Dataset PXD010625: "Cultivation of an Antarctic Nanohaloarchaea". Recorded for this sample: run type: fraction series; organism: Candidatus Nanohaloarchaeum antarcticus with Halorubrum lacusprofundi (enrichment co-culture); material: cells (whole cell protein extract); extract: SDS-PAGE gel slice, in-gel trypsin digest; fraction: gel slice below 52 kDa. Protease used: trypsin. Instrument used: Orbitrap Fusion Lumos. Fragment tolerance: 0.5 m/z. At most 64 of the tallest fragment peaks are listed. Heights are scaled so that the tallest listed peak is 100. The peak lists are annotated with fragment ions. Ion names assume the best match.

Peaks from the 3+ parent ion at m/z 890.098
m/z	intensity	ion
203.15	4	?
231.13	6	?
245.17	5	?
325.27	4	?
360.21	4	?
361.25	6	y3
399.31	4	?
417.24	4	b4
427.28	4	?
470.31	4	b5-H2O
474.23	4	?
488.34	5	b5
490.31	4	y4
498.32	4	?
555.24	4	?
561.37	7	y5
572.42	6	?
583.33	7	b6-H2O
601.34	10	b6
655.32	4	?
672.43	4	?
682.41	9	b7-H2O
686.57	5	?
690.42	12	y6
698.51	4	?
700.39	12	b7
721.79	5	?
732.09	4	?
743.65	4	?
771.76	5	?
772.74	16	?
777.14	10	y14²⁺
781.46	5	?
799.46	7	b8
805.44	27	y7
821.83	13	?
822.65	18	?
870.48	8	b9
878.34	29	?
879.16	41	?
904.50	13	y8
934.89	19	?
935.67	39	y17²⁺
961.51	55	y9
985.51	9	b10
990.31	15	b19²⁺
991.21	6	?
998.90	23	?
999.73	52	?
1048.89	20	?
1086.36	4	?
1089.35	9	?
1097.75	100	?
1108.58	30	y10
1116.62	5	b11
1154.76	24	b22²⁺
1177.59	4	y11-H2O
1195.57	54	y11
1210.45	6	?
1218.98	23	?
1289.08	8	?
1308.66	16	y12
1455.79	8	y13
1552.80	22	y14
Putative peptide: ATEDALVVADMPFLSFGVDEAESVR
Estimated confidence: almost certain
PTMs: none; Formula: C117H182N28O41S; Monoisotopic mass: 2667.2738 Da; Bond coverage: 19 of 24; Neutral mass: 2667.272 Da